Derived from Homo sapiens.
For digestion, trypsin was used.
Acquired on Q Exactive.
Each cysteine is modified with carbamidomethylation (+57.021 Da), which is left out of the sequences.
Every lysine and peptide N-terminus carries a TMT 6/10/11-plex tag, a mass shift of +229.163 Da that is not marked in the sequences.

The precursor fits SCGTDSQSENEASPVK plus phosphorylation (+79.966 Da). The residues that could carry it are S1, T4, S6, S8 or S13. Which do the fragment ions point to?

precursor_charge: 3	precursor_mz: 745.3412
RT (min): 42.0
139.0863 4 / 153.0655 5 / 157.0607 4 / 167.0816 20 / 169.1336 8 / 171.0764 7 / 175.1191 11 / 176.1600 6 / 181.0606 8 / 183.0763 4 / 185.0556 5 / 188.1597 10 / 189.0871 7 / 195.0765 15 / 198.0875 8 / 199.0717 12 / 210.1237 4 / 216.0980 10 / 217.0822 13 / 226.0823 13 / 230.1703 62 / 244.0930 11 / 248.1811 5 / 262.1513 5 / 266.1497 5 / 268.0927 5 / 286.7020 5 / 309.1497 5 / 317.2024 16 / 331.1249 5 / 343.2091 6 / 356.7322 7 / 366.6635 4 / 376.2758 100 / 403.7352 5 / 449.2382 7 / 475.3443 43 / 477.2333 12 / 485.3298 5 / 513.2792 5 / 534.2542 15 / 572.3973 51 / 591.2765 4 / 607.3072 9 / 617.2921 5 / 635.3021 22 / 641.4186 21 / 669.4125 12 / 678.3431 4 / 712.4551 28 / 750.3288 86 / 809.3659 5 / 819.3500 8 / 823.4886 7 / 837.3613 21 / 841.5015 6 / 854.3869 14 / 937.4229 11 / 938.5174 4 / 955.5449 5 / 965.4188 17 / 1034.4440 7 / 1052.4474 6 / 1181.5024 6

Putting the modification on S13 matches b8 at 1052.4474 and b9 at 1181.5024; putting it on S8 does not. ion(s): b6 at 837.3613, b7 at 965.4188 and b9 at 1181.5024 | fits: S13 | does not fit: S6. Ion evidence (b4 at 635.3021, b5 at 750.3288 and b6 at 837.3613) fits S13, not T4. The location is S13: SCGTDSQSENEAS[Phospho]PVK.

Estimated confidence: 99%
Ions assigned:
ion	m/z
internal TD-CO	189.0871
internal SQ-H2O	198.0875
internal TD-H2O	199.0717
internal SQ	216.0980
internal TD	217.0822
internal EN-H2O	226.0823
intact tag	230.1703
internal EN	244.0930
y3²⁺	286.7020
b1	317.2024
internal DSQ	331.1249
y5-H3PO4²⁺	356.7322
y1	376.2758
a2	449.2382
y2	475.3443
b2	477.2333
b3	534.2542
y3	572.3973
a4	607.3072
b4-H2O	617.2921
b4	635.3021
y4-H3PO4	641.4186
y5-H3PO4	712.4551
b5	750.3288
a6	809.3659
b6-H2O	819.3500
b6	837.3613
y6-H3PO4	841.5015
a7	937.4229
y7-H3PO4	955.5449
b7	965.4188
b8-H2O	1034.4440
b8	1052.4474
b9	1181.5024